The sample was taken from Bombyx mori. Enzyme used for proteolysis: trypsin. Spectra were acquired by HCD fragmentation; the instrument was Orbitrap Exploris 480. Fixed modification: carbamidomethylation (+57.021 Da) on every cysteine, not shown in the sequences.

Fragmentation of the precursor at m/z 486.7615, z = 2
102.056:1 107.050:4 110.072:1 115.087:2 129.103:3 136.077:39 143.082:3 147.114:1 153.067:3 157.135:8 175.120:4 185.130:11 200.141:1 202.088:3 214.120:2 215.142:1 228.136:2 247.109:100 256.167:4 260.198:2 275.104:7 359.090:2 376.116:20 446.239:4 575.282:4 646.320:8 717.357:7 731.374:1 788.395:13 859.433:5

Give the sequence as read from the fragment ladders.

Precursor at m/z 486.7615 and 2+, hence neutral mass 971.508 Da.

The y ladder begins at 19.018 (water plus a proton) and is read from the C-terminus:
y1 175.120: +156.102 = R
y 446.239: +271.119 = possibly D + R (order not shown)
y 575.282: +129.043 = E
y 646.320: +71.038 = A
y 717.357: +71.037 = A
y 788.395: +71.038 = A
y 859.433: +71.038 = A
Interval from the last y ion to the full peptide (MH+): 113.08 = L/I

b series (read from the N-terminus; start 1.007, a proton):
b2 185.130: +184.123 = possibly A + L/I (order not shown)
b3 256.167: +71.037 = A

So far the sequence reads LAAAAE[271.119 Da]R, with masses in place of the unread parts. Mass does not tell L from I, so L stands for either.

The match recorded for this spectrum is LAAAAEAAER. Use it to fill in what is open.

271.119 = AAE (calculated 271.117)
The peptide's calculated mass is 971.504 Da.

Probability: 99%
Marked peaks:
ion	m/z
y1 +R	175.120
y4 +AAE	446.239
y5 +E	575.282
y6 +A	646.320
y7 +A	717.357
y8 +A	788.395
y9 +A	859.433
b2 +LA	185.130
b3 +A	256.167
a2	157.135
internal AAA	214.120
imm(E)	102.056